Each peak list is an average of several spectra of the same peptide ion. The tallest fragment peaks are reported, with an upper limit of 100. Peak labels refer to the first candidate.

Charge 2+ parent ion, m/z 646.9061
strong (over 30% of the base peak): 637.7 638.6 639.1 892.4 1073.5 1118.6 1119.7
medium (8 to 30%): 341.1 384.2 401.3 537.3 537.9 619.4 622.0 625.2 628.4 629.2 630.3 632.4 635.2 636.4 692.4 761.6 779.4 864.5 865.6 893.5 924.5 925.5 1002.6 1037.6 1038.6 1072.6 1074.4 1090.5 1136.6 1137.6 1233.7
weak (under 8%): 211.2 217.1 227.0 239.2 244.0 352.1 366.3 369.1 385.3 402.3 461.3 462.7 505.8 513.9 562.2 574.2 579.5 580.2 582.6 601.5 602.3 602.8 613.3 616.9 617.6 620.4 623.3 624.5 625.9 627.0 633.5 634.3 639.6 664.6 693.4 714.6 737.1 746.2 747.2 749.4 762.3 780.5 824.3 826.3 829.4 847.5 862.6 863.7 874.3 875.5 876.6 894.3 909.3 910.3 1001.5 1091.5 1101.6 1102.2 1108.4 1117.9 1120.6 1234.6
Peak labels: 239.2 b2-NH3, 341.1 a3, 352.1 b3-NH3, 369.1 b3, 384.2 y3-NH3, 385.3 y3-NH3 13C, 401.3 y3, 402.3 y3 13C, 462.7 y8^2+, 562.2 b5-NH3, 637.7 prec-H2O^2+, 692.4 b6, 693.4 b6 13C, 779.4 b7, 780.5 b7 13C, 864.5 a8, 875.5 b8-NH3, 876.6 b8-NH3 13C, 892.4 b8, 893.5 b8 13C, 924.5 y8, 925.5 y8 13C, 1037.6 y9, 1038.6 y9 13C, 1101.6 b10-NH3, 1118.6 b10, 1119.7 b10 13C, 1136.6 y10, 1137.6 y10 13C
Rank 1: RVLPIISIPER
Certainty: confident
Not ruled out: -
Chemical formula: C59H105N17O15
Theoretical neutral mass: 1291.7976 Da
Protein match: NADP-specific glutamate dehydrogenase (gdh1, P78804)
Protein positions: 34-44

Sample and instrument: Material from Schizosaccharomyces pombe was analysed. Method used for fragmentation: CID. Fragment tolerance: 0.5 m/z.